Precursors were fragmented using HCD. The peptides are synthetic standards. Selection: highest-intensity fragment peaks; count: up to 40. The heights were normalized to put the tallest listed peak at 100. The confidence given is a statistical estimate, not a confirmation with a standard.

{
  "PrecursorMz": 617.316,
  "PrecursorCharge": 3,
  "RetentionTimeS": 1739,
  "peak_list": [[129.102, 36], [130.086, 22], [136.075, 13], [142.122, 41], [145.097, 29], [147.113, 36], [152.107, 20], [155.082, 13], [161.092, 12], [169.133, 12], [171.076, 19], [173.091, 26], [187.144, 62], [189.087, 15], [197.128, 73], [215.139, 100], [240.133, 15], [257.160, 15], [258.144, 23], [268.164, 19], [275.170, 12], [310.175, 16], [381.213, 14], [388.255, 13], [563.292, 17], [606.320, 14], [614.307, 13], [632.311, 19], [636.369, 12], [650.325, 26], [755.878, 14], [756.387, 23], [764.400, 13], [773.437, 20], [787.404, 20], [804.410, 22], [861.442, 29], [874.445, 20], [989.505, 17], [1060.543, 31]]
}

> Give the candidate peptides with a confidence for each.
LTATSTSQATDHTFLQK
How sure: 90%

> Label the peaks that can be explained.
147.11 -> y1 | 275.17 -> y2 | 388.26 -> y3 | 268.16 -> y4++ | 636.37 -> y5 | 773.44 -> y6 | 989.51 -> y8 | 1060.54 -> y9 | 215.14 -> b2 | 861.44 -> b9 | 129.10 -> y1-H2O | 130.09 -> y1-NH3 | 257.16 -> y2-H2O | 258.14 -> y2-NH3 | 310.18 -> y5-NH3++ | 197.13 -> b2-H2O | 187.14 -> a2 | 145.10 -> internal-TA-CO | 155.08 -> internal-TA-H2O | 161.09 -> internal-TS-CO | 171.08 -> internal-TS-H2O | 173.09 -> internal-TA | 189.09 -> internal-TS

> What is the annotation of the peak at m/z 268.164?
That's y4++ at m/z 268.164, in other words the last 4 residues (FLQK), charge 2+.

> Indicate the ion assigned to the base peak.
That peak, m/z 215.139, is b2: the first 2 residues (LT), charge 1+.

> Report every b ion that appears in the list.
b2 and b9.